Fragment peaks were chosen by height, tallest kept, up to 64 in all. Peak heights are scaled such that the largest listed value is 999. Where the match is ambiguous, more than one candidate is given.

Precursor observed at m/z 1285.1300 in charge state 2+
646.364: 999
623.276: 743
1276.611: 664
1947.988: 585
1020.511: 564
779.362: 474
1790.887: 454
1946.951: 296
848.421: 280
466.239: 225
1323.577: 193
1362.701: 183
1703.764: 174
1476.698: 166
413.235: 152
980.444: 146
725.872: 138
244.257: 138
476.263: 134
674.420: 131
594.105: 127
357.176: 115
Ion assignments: 646.364 (y6), 623.276 (b5), 1276.611 (p-NH3 2+), 1020.511 (y10), 779.362 (b7), 1790.887 (y17), 848.421 (y8), 1323.577 (b12), 980.444 (b9), 476.263 (y4), 357.176 (b3)
Assignment: IENHEGVSNIDDIITASDGIMVAR
Estimated probability: 90%
Calculated mass: 2568.2490 Da; Precursor error: -1.4 ppm; Matched intensity: 67%; Bond coverage: 9 of 23; Source protein: Pyruvate kinase (TRIADDRAFT_35480, B3RNS0); Neutral mass: 2568.245 Da; Order not shown by the fragments: I1-N3, H4-E5, G6-V7, S8-N9, I10-D12, T15-A16, S17-D18, G19-I20, M21-R24

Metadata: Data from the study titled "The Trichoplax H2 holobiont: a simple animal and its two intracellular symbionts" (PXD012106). Organism(s): Trichoplax sp. H2. Recorded for this sample: material: whole animals. The proteins had been digested by trypsin. Setup: Q Exactive, HCD.